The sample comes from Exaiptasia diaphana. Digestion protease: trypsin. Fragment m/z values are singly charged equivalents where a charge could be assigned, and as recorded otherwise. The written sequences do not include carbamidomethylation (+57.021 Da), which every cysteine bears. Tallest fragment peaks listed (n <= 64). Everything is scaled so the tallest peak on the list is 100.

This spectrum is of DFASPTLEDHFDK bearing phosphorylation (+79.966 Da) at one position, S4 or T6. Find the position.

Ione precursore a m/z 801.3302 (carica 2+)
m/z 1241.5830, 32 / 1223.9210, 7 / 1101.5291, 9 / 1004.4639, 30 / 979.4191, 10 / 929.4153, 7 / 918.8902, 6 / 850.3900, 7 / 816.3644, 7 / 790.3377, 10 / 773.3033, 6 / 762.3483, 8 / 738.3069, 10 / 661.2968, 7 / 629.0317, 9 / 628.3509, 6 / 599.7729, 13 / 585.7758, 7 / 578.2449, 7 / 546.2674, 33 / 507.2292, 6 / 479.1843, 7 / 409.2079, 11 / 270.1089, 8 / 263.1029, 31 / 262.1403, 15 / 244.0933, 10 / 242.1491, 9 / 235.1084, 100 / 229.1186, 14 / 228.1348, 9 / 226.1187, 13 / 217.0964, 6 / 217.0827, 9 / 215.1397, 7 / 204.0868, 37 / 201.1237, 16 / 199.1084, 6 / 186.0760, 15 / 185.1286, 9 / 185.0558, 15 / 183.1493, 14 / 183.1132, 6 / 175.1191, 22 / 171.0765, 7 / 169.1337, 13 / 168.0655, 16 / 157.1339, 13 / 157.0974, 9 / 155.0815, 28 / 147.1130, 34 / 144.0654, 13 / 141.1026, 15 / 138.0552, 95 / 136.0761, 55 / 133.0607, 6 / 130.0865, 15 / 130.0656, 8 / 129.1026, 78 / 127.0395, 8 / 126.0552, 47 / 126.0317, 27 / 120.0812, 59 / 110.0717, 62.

Supporting ion data: y(8) at 1004.4639 and y(9) at 1101.5291. Fit: S4, not T6. The site of modification is S4; the peptide is DFAS[Phospho]PTLEDHFDK.

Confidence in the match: very high
Peak annotations: 235.1084 -> a(2), 129.1026 -> y(1)-H2O, 110.0717 -> imm H, 120.0812 -> imm F, 147.1130 -> y(1), 546.2674 -> y(4), 1241.5830 -> y(11)-H3PO4, 263.1029 -> b(2), 1004.4639 -> y(8), 130.0865 -> y(1)-NH3, 262.1403 -> y(2), 409.2079 -> y(3), 790.3377 -> y(6), 1101.5291 -> y(9), 661.2968 -> y(5), 585.7758 -> y(10)-H3PO4++